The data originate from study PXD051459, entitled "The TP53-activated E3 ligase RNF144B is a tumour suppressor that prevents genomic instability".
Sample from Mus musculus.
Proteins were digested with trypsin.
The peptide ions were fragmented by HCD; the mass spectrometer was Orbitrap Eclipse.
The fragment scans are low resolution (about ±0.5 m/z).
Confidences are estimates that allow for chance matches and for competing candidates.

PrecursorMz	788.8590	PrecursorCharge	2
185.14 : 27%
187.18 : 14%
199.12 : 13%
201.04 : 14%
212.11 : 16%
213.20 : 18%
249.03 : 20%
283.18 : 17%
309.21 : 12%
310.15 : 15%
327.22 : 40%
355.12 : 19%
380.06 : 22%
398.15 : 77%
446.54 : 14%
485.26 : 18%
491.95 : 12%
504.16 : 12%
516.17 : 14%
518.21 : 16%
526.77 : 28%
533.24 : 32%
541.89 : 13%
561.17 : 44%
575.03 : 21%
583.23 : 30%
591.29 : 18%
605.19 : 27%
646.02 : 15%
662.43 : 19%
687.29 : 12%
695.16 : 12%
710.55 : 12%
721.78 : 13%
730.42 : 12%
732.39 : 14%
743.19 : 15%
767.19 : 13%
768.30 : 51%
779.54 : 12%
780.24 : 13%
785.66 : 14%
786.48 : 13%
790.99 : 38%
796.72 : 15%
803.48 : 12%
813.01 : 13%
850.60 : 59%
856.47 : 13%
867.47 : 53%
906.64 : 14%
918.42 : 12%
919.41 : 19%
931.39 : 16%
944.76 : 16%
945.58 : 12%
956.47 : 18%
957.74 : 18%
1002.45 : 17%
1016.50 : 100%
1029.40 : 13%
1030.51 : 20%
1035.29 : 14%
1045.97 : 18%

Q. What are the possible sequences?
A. DPNAYPQEHLYVM
How sure: 99%
Not ruled out: n/a

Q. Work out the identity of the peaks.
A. y2 (249.03), y5 (662.43), y7 (919.41), y8 (1016.50), b2 (213.20), b3 (327.22), b4 (398.15), b5 (561.17), b3-H2O (309.21), b3-NH3 (310.15), b4-H2O (380.06), b7-H2O (768.30), a2 (185.14), a5 (533.24)